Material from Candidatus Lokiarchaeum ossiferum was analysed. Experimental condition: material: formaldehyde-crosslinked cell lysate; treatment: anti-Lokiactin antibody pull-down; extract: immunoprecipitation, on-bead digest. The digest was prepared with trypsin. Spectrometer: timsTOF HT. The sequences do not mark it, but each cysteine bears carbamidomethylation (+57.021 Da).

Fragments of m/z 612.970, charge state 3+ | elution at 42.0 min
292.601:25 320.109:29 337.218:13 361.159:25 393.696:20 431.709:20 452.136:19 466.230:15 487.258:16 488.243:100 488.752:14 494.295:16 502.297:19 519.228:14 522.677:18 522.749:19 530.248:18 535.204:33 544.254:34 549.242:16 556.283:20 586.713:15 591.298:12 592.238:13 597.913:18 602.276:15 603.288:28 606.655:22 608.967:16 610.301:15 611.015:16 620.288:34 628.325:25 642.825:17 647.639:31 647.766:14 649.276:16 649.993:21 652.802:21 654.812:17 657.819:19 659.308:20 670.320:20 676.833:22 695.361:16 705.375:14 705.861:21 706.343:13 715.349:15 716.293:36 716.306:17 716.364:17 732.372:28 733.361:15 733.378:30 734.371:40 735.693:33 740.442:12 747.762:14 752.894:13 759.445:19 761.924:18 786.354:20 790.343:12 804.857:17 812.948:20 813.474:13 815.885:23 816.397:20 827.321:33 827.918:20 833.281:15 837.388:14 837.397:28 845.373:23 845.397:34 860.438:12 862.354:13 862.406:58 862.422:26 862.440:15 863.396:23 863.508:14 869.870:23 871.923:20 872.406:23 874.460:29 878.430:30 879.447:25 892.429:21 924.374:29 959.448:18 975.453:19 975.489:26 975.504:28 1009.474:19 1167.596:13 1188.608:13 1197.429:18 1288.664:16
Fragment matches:
- b7++, 431.709
- y8++, 488.243
- y4, 502.297
- b4, 519.228
- y9-NH3++, 544.254
- b5-H2O, 602.276
- b5, 620.288
- b11-H2O++, 659.308
- b6-H2O, 715.349
- int PFDNNQ, 716.293
- b12-H2O++, 716.306
- y12-H2O++, 732.372
- b6, 733.361
- b14-NH3++, 837.388
- y14++, 845.397
- y7-H2O, 860.438
- b7, 862.406
- y7, 878.430
- b8, 959.448
- y8, 975.489
Proposed peptide: FAHYTIEPFDNNQIK - 90%
Modifications: none
Calculated monoisotopic mass: 1835.8842 Da
Share of listed intensity explained: 26%
Bond coverage: 7 of 14
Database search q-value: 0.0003
Source protein: NACHT domain-containing protein (NEF87_004914, A0ABY6I1R2)
Organism: Candidatus Lokiarchaeum
Precursor neutral mass: 1835.888 Da
Residues the ladder does not order: A2-Y4, F9-N11, N12-K15